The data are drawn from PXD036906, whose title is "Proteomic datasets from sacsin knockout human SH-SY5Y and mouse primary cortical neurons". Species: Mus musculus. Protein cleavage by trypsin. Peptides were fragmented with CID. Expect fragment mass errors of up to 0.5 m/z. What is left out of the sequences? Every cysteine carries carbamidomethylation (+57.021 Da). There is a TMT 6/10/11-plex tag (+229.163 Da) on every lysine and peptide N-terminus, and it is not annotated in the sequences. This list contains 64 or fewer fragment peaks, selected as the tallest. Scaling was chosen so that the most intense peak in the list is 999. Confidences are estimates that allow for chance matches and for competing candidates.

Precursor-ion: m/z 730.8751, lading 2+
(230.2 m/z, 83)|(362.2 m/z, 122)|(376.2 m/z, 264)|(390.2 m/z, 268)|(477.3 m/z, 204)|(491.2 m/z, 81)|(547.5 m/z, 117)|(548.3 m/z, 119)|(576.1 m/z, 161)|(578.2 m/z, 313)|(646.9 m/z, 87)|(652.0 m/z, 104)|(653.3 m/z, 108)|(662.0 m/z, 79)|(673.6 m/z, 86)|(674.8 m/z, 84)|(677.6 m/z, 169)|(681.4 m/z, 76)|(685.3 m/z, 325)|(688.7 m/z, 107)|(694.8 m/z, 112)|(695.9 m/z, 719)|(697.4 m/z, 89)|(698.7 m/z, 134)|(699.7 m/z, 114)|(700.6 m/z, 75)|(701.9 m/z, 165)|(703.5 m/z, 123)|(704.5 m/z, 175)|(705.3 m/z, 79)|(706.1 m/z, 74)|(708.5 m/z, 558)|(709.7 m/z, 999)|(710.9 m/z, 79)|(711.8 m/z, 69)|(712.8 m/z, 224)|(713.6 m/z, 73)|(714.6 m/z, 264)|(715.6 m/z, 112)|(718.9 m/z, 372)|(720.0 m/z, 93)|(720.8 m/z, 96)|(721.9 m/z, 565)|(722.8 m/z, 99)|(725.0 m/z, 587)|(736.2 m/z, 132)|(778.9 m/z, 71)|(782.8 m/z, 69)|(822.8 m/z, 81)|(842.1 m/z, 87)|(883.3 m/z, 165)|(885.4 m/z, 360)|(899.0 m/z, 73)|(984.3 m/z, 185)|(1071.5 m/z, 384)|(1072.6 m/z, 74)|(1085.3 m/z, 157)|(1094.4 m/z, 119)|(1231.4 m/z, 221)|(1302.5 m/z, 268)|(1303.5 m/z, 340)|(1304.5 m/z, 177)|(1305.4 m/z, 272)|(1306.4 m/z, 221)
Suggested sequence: CWCFTTK (very high)
Chemical formula: C60[13C]8H103N13[15N]2O16S2; Explained intensity: 33%; Backbone bonds with an ion: 6 of 6; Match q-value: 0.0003; Protein's organism: Mus musculus; Residues whose order the peaks leave open: none
Ion assignments:
a(1): 362.2
y(1): 376.2
b(1): 390.2
y(2): 477.3
a(2): 548.3
b(2): 576.1
y(3): 578.2
prec-H2O(2+): 721.9
y(4): 725.0
b(3): 736.2
b(4): 883.3
y(5): 885.4
b(5): 984.3
y(6): 1071.5
y(6)+i: 1072.6
b(6): 1085.3